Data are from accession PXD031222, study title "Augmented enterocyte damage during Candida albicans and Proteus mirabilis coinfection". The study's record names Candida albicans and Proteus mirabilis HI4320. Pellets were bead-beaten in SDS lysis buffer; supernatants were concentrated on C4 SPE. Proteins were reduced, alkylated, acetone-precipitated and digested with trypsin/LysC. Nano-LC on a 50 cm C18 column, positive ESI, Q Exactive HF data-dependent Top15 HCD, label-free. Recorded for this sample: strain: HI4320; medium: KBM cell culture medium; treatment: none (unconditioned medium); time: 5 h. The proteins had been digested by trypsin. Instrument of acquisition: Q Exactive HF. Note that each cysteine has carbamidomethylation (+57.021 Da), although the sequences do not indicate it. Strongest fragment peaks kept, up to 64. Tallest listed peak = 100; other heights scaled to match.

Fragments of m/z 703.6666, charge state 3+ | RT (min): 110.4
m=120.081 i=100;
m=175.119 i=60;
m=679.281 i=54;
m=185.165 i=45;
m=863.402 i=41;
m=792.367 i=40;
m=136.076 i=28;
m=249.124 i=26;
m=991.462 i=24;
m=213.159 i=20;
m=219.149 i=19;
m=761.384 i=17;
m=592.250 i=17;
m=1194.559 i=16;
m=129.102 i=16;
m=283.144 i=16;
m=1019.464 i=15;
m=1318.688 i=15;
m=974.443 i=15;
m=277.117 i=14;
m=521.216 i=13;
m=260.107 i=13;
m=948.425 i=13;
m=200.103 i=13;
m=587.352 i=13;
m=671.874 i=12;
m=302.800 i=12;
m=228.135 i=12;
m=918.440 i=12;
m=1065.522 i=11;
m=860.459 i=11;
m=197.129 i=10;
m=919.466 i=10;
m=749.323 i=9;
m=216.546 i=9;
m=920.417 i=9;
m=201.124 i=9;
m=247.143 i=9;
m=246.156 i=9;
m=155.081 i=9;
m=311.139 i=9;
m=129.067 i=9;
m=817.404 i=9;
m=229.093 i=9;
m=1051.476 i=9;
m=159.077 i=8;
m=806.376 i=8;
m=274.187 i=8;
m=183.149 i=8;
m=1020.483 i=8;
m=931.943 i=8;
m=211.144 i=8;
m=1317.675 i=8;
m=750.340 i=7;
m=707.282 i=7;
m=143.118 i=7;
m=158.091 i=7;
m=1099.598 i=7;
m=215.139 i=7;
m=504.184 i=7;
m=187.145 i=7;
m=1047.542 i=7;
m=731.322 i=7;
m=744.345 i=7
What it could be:
- LPSCGFSAQAVQAISACGER (0.99)
PTMs: only the fixed ones
Formula: C87H141N27O30S2
Precursor mass error: +0.0 ppm
Organism: Proteus mirabilis
Order not shown by the fragments: L1-P2, S3-S7, A8-Q9, C17-E19
Fragment annotation: y1 (175.12), y4 (521.22), y5 (592.25), y6 (679.28), y7 (792.37), y8 (863.40), y9 (991.46), b2 (211.14), b7 (749.32), b9 (948.43), b10 (1019.46), y1-NH3 (158.09), y4-NH3 (504.18), y9-NH3 (974.44), b7-H2O (731.32), a2 (183.15), internal SA (159.08), internal AQ (200.10), internal IS (201.12), internal VQ (228.14), F immonium (120.08)
Probably mixed in: VIEFTDDAIEVR, charge 2, m/z 703.86; its peaks: b2 (213.16), y2 (274.19), y5 (587.35), y7 (817.40), y9 (1065.52), y10 (1194.56)